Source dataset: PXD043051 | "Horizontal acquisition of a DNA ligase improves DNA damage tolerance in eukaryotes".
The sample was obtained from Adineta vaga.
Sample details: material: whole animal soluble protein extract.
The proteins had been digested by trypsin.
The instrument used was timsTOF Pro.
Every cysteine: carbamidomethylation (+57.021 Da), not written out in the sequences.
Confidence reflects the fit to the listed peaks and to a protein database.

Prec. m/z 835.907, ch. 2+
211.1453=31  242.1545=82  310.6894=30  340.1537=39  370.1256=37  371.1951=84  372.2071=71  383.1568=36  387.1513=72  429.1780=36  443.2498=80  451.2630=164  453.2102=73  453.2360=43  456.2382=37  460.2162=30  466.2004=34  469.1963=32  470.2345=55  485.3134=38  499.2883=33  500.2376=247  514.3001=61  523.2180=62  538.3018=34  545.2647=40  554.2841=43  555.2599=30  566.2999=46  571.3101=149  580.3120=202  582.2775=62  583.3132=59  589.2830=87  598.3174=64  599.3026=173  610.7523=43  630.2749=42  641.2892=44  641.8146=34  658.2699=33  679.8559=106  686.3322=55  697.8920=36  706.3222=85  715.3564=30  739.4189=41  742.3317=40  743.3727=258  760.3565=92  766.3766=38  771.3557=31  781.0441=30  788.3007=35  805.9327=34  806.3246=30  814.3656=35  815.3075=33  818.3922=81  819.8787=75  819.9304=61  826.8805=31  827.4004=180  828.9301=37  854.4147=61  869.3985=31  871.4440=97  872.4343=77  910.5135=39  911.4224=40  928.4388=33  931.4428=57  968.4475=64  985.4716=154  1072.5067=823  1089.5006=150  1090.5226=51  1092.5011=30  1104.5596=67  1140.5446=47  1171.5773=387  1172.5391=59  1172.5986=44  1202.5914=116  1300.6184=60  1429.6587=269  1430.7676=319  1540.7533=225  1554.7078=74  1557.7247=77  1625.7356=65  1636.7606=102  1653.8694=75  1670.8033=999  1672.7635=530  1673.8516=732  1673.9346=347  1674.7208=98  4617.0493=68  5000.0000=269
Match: LQEEVSNQYELYR (99%)
Elemental formula: C73H111N19O26; Calculated mass: 1669.7948 Da; Intensity explained: 45%; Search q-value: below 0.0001; Neutral mass: 1669.799 Da; Residues the ladder does not order: L11-R13
Labelled peaks: 242.1545 [b2]; 371.1951 [b3]; 387.1513 [internal QEE]; 451.2630 [y3]; 500.2376 [b4]; 571.3101 [a5]; 580.3120 [y4]; 582.2775 [b5-NH3]; 599.3026 [b5]; 641.8146 [y10-H2O(2+)]; 686.3322 [b6]; 706.3222 [y11-H2O(2+)]; 743.3727 [y5]; 827.4004 [prec-NH3(2+)]; 854.4147 [y6-NH3]; 871.4440 [y6]; 911.4224 [b8-NH3]; 928.4388 [b8]; 968.4475 [y7-NH3]; 985.4716 [y7]; 1072.5067 [y8]; 1171.5773 [y9]; 1300.6184 [y10]; 1429.6587 [y11]; 1557.7247 [y12]; 1670.8033 [prec]